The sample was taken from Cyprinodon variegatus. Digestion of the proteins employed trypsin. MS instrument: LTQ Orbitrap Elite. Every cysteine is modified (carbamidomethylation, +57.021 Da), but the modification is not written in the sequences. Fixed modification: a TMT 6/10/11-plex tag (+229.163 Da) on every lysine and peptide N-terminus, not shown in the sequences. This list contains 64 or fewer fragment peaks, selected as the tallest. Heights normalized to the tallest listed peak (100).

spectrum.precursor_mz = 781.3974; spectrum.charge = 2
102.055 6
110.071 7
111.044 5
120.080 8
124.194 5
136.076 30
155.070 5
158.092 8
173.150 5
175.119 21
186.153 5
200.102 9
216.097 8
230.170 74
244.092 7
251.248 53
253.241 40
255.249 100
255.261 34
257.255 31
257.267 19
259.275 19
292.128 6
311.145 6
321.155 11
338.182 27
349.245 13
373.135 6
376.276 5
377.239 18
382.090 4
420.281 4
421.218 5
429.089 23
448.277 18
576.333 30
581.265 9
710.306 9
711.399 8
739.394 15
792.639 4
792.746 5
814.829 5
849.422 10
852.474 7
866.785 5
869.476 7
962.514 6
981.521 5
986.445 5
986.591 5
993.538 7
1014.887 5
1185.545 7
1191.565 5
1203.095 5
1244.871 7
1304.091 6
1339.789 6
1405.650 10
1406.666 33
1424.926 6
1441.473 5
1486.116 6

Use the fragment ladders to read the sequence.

Charge 2+ and m/z 781.3974 put the neutral mass of the precursor at 1560.780 Da.

We read the y series from the C-terminus, starting from water plus a proton (19.018):
y1 175.119: +156.101 = R
y2 338.182: +163.063 = Y
y4 581.265: +243.083 = perhaps D + Q, or E + N, or G + W (order unknown)
y5 710.306: +129.041 = E
y7 986.445: +276.139 = perhaps L/I + Y (order unknown)
y9 1185.545: +199.100 = perhaps A + Q (order unknown)
Remaining mass between the last y ion and MH+: 376.24 = F with the terminal +229.16

b series, reading in from the N-terminus, initial value a proton (1.007):
b1 377.239: +376.232 = F with the terminal +229.16
b2 448.277: +71.038 = A
b3 576.333: +128.056 = Q
b4 739.394: +163.061 = Y
b5 852.474: +113.080 = L/I
b6 981.521: +129.047 = E

Putting the steps together: FAQYLE[243.083]YR. This is not a full sequence. Mass does not tell L from I, so L stands for either.

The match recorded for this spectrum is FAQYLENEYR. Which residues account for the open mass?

Gap 243.083 -> NE (243.086)
Total: 1560.778 Da calculated, 1560.780 Da from the precursor.

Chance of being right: 99%
Peak identities: 102.055 -> imm. E, 120.080 -> imm. F, 136.076 -> imm. Y, 158.092 -> y1-NH3, 175.119 -> y1, 230.170 -> intact tag, 321.155 -> y2-NH3, 338.182 -> y2, 349.245 -> a1, 373.135 -> ENE internal, 377.239 -> b1, 420.281 -> a2, 448.277 -> b2, 576.333 -> b3, 581.265 -> y4, 710.306 -> y5, 711.399 -> a4, 739.394 -> b4, 852.474 -> b5, 981.521 -> b6, 986.445 -> y7, 1185.545 -> y9